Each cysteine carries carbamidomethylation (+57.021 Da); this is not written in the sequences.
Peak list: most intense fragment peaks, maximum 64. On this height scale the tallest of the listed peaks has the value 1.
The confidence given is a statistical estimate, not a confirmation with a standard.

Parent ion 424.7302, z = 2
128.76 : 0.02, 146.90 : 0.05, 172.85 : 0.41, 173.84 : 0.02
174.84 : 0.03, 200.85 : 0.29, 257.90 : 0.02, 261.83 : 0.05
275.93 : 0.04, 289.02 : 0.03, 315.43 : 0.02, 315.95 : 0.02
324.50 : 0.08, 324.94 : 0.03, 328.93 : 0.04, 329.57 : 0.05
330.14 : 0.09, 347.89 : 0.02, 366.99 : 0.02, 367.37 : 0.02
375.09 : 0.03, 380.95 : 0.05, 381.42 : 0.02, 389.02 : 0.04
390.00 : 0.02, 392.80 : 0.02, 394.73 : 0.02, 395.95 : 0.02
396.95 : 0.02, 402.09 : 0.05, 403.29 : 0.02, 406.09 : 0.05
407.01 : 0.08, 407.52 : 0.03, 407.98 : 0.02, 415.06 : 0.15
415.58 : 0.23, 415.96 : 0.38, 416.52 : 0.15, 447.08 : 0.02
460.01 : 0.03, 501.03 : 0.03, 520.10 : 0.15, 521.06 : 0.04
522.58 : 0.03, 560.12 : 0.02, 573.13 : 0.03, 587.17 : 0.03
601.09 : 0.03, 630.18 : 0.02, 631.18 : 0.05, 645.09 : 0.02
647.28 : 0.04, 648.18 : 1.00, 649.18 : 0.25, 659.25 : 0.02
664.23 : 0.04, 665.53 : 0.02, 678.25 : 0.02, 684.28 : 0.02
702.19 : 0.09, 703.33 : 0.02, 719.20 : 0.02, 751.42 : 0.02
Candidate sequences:
1) VAM(ox)AALEK: tentative
Observed mass: 847.446 Da
Ions assigned:
415.96  p-H2O++
702.19  b7+
146.90  y1+
275.93  y2+
573.13  b6+
703.33  b7+ 13C

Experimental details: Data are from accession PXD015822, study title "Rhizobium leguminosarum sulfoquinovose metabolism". Material from Rhizobium cf. leguminosarum was analysed. Conditions of this sample: material: whole cell lysate; treatment: sulfoquinovose. The protein sample was treated with trypsin for digestion. Mass spectrometer LTQ Orbitrap Elite, fragmentation CID. Fragment tolerance: 0.5 m/z.